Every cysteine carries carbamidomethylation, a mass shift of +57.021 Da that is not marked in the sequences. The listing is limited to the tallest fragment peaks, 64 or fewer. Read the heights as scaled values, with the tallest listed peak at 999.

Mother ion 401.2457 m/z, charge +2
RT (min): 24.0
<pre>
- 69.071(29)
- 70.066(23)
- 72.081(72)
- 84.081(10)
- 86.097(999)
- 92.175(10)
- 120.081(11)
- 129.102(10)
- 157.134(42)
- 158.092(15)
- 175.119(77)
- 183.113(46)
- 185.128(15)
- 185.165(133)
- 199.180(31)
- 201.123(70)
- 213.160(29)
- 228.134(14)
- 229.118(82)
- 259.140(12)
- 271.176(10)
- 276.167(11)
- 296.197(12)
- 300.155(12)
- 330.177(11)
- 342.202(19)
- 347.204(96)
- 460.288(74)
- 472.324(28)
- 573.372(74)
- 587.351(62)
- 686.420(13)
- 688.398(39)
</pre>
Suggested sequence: IDLIATR
Match probability: 99%
Mass error: +1.6 ppm
Explained intensity: 75%
Cleavages seen: 6 of 6
Protein: Phosphate acetyltransferase (pta, B6EI60)
Taxon: Aliivibrio salmonicida
Residues the ladder does not order: none
Fragment annotation: 86.10 imm(L/I), 157.13 internal IA-CO, 158.09 y1-NH3, 175.12 y1, 185.13 internal IA, 201.12 a2, 229.12 b2, 259.14 y2-NH3, 276.17 y2, 330.18 y3-NH3, 342.20 b3, 347.20 y3, 460.29 y4, 573.37 y5, 688.40 y6

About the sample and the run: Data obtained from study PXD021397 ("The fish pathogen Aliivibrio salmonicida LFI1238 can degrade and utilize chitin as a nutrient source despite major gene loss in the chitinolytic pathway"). Taxon: Aliivibrio salmonicida LFI1238. The sample: strain: LFI1238; medium: minimal medium with 1% beta-chitin as sole carbon source; time: mid-exponential phase. The protease used was trypsin. Mass spectrometer: Q Exactive. Fragmentation method: HCD.